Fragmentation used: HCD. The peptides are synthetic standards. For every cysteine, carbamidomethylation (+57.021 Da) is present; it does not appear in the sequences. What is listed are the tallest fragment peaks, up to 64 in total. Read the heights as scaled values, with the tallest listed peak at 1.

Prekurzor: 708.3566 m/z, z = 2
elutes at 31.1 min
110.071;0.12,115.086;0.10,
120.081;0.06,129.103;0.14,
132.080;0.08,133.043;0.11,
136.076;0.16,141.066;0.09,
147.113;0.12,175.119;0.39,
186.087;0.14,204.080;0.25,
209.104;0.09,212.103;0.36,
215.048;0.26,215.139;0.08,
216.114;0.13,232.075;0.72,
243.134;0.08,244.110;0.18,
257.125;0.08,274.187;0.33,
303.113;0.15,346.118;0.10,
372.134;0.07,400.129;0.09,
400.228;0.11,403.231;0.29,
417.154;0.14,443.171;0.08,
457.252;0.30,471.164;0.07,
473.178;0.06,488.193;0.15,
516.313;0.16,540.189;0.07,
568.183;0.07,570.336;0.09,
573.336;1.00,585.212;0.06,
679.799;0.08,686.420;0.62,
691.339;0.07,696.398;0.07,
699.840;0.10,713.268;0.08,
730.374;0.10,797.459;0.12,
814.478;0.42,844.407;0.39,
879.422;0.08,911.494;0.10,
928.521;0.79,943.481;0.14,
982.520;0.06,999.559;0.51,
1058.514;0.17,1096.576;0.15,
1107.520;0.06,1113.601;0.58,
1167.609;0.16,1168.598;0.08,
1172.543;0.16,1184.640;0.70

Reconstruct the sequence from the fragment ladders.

From precursor m/z 708.3566 and charge 2+, the neutral mass comes to 1414.699 Da.

Take water plus a proton (19.018) as the start and read the y series from the C-terminus:
y1 175.119: +156.101 = R
y2 274.187: +99.068 = V
y3 403.231: +129.044 = E
y4 516.313: +113.082 = L/I
y5 573.336: +57.023 = G
y6 686.420: +113.084 = L/I
y7 814.478: +128.058 = Q
y8 928.521: +114.043 = N
y9 999.559: +71.038 = A
y10 1113.601: +114.042 = N
y11 1184.640: +71.039 = A
From the end of the y ladder to the whole peptide (MH+): 231.07 = maybe A + C(+57.02); order not shown

Stepping through the b ions from the N-terminus, beginning from a proton (1.007):
b2 232.075: +231.068 = maybe A + C(+57.02); order not shown
b3 303.113: +71.038 = A
b4 417.154: +114.041 = N
b5 488.193: +71.039 = A

What the steps support is [gap 231.068]ANANQLGLEVR; they leave the rest open. Each L may be isoleucine.

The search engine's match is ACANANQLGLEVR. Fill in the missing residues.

231.068 Da is AC(+57.02), whose residues add up to 231.068.
Whole peptide: calculated 1414.699 Da, measured 1414.699.

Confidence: 99%
Explained peaks: y5 at 573.34 | y8 at 928.52 | b2 at 232.08 | y11 at 1184.64 | y6 at 686.42 | y10 at 1113.60 | y9 at 999.56 | y7 at 814.48 | y1 at 175.12 | y2 at 274.19 | y3 at 403.23 | a2 at 204.08 | y11-NH3 at 1167.61 | y4 at 516.31 | y10-NH3 at 1096.58 | b3 at 303.11 | b5 at 488.19 | internal AN at 186.09 | b4 at 417.15 | y7-NH3 at 797.46 | C(cam) immonium at 133.04 | internal CAN at 346.12 | y8-NH3 at 911.49 | precursor-NH3^2 at 699.84 | b4-NH3 at 400.13 | internal LE at 243.13 | internal ANA at 257.13 | b7-NH3 at 713.27 | internal LE-CO at 215.14 | b5-NH3 at 471.16 | b6-NH3 at 585.21